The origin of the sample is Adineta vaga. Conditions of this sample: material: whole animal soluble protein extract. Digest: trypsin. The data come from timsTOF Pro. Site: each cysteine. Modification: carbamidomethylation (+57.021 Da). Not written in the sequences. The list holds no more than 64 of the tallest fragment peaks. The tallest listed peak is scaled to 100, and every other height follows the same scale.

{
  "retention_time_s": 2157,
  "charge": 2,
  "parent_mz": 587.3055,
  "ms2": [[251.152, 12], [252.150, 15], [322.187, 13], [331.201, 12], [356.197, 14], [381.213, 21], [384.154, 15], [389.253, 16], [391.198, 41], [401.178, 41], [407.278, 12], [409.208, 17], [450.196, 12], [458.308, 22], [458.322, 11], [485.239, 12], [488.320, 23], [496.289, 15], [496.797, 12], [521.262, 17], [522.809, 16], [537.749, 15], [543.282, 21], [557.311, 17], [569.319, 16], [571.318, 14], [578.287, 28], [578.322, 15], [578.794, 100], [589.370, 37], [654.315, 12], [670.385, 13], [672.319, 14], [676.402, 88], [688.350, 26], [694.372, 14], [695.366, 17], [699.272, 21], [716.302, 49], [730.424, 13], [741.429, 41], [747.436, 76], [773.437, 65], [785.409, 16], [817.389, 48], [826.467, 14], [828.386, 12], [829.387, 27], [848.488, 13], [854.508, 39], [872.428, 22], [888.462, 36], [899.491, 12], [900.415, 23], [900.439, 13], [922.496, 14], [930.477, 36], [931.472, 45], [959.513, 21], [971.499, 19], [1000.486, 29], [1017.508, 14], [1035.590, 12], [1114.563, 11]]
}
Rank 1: REDWELAVR
Estimated confidence: confident, 99%
Modified residues: none | Monoisotopic mass: 1172.5938 Da | Mass error: +2.2 ppm | Cleavages seen: 6 of 8 | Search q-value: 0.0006 | Measured neutral mass: 1172.596 Da | Stretches of unproven order: W4-E5, V8-R9
Fragment ions: b(3)-NH3 at 384.154, b(3) at 401.178, y(4) at 458.308, parent-NH3++ at 578.794, b(5)-NH3 at 699.272, b(5) at 716.302, y(6) at 773.437, b(6) at 829.387, a(7) at 872.428, y(7) at 888.462, b(7) at 900.415, y(8)-NH3 at 1000.486, y(8) at 1017.508
Likely also present: DCLLEPDPSK, charge 2, m/z 587.28; its peaks: y(3) at 331.201, y(5) at 543.282, y(6) at 672.319, y(7) at 785.409